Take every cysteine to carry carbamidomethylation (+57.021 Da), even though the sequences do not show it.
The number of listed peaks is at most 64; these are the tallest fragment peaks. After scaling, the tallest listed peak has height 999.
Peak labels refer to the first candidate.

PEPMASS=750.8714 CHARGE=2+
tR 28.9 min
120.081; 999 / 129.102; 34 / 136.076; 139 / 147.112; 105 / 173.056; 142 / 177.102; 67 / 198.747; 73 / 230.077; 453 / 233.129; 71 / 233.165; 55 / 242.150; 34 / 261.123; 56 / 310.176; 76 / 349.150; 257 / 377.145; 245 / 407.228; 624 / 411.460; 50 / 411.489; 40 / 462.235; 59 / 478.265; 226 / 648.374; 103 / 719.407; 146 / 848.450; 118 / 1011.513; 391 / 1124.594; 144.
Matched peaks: [(120.081, "imm F"), (407.228, "y3"), (230.077, "b3"), (1011.513, "y9"), (349.150, "a4"), (377.145, "b4"), (478.265, "y4"), (719.407, "y7"), (1124.594, "y10"), (173.056, "b2"), (136.076, "imm Y"), (848.450, "y8"), (147.112, "y1"), (648.374, "y6"), (310.176, "y2"), (233.129, "int PY-CO"), (261.123, "int PY"), (129.102, "y1-H2O"), (242.150, "int AGL")]
Sequence: DGGFIYEAGLAPYK (99%)
Modified residues: none; Molecular formula: C71H101N15O21; Monoisotopic mass: 1499.7296 Da; Precursor mass error: -0.9 ppm; Intensity explained: 93%; From protein: Lactotransferrin (LTF, P02788); Species: Homo sapiens; Peptide ends: one end was not made by the enzyme

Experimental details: The sample comes from Homo sapiens. Neutrophils in RPMI with 2% AB serum stimulated 4 h; NETs released by micrococcal nuclease, captured on Strataclean beads, on-bead trypsin digestion; nanoLC C18 1 h gradient, Q Exactive HF positive DDA top-10 HCD, label-free quantification. Sample details: material: neutrophil extracellular trap proteins (nuclease-released); treatment: PMA (phorbol 12-myristate 13-acetate); dose: 50 nM; time: 4 h stimulation; medium: RPMI 1640 with 2% human AB serum. Proteins were digested with trypsin.